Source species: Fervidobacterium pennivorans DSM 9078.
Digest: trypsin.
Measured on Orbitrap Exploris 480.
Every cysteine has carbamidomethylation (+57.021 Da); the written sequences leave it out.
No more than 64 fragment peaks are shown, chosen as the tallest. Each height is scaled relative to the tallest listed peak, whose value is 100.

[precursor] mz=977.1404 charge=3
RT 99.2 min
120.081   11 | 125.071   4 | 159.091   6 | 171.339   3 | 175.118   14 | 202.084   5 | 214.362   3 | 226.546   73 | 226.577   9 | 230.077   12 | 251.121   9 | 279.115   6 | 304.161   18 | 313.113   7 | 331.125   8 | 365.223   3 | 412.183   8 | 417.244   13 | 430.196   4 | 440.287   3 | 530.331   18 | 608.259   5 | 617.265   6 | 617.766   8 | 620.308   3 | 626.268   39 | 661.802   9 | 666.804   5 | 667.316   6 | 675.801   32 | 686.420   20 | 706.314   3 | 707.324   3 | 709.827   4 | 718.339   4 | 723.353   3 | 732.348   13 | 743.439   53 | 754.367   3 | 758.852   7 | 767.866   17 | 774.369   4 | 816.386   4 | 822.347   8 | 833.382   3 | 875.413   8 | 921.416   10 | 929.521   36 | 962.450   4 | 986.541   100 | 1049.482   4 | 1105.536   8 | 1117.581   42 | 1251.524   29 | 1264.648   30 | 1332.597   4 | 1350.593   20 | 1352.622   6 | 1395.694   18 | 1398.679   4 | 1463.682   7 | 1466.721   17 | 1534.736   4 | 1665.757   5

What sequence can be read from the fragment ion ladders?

Precursor m/z = 977.1404, charge = 3+, neutral mass = 2928.399 Da.

y series, read from the C-terminus, starting from water plus a proton (19.018):
y1 175.118: +156.100 = R
y2 304.161: +129.043 = E
y3 417.244: +113.083 = L/I
y4 530.331: +113.087 = L/I
y ion 686.420: +156.089 = maybe R, or G + V; order not shown
y ion 743.439: +57.019 = G
y ion 929.521: +186.082 = W
y ion 986.541: +57.020 = G
y ion 1117.581: +131.040 = M
y ion 1264.648: +147.067 = F
y ion 1395.694: +131.046 = M
y ion 1466.721: +71.027 = A
The gap from the last y ion to the whole peptide (MH+) is 1462.69, which corresponds to a stretch that the mass alone does not identify

Take a proton (1.007) as the start and read the b series from the N-terminus:
b2 230.077: +229.070 = maybe D + N; order not shown
b3 331.125: +101.048 = T
b4 430.196: +99.071 = V
b ion 774.369: +344.173 = a stretch that the mass alone does not identify
b ion 875.413: +101.044 = T
b ion 962.450: +87.037 = S
b ion 1049.482: +87.032 = S
b ion 1251.524: +202.042 = maybe D + S; order not shown
b ion 1350.593: +99.069 = V
b ion 1463.682: +113.089 = L/I
b ion 1534.736: +71.054 = A
b ion 1665.757: +131.021 = M

Putting the steps together: <gap 229.070>TV<gap 344.173>TSS<gap 202.042>VLAMFMGWG<gap 156.089>LLER. This is not a full sequence. Read L as L or I.

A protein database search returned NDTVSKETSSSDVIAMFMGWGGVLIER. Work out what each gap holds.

229.070: ND, 229.070 by calculation
344.173: SKE, 344.170 by calculation
202.042: SD, 202.059 by calculation
156.089: GV, 156.090 by calculation
Peptide mass: 2928.400 Da (calculated).

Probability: 0.99
Fragment assignments:
m/z 120.081: Imm-F
m/z 159.091: Imm-W
m/z 175.118: y1+
m/z 202.084: a2+
m/z 230.077: b2+
m/z 251.121: int(MF-CO)
m/z 279.115: int(MF)
m/z 304.161: y2+
m/z 313.113: b3-H2O+
m/z 331.125: b3+
m/z 412.183: b4-H2O+
m/z 417.244: y3+
m/z 430.196: b4+
m/z 530.331: y4+
m/z 617.265: b12-H2O++
m/z 617.766: b12-NH3++
m/z 626.268: b12++
m/z 666.804: b13-H2O++
m/z 675.801: b13++
m/z 686.420: y6+
m/z 723.353: b14-H2O++
m/z 732.348: b14++
m/z 743.439: y7+
m/z 758.852: b15-H2O++
m/z 767.866: b15++
m/z 774.369: b7+
m/z 833.382: b16++
m/z 875.413: b8+
m/z 929.521: y8+
m/z 962.450: b9+
m/z 986.541: y9+
m/z 1049.482: b10+
m/z 1117.581: y10+
m/z 1251.524: b12+
m/z 1264.648: y11+
m/z 1332.597: b13-H2O+
m/z 1350.593: b13+
m/z 1395.694: y12+
m/z 1463.682: b14+
m/z 1466.721: y13+
m/z 1534.736: b15+
m/z 1665.757: b16+